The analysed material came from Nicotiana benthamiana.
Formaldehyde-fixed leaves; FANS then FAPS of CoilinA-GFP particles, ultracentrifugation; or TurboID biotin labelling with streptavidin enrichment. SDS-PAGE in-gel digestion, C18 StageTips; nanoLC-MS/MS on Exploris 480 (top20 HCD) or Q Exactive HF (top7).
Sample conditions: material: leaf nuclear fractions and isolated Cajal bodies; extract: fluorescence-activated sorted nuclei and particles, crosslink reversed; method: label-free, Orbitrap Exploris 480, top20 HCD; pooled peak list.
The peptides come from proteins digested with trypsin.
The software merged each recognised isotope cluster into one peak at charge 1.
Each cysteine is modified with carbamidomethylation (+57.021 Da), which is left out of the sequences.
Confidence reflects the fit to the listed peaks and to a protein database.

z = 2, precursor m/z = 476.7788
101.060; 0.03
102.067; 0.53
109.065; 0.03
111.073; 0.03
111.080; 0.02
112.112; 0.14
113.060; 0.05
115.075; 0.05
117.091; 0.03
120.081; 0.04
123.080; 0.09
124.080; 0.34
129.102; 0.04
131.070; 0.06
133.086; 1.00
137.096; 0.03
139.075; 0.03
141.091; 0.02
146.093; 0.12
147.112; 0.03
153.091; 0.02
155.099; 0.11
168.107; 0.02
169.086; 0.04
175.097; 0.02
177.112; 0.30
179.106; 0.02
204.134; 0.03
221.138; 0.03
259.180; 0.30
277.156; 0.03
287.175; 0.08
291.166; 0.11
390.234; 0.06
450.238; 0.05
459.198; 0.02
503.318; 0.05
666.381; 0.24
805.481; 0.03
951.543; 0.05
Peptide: [+26.0157]-FLYLVSGK
Posterior probability: 0.65
Precursor neutral mass: 951.543 Da
Annotation:
y1 147.112
y2 204.134
y3 291.166
y4 390.234
y5 503.318
y6 666.381
b2 287.175
b3 450.238
y1-18 129.102
a2 259.180
imm(F) 120.081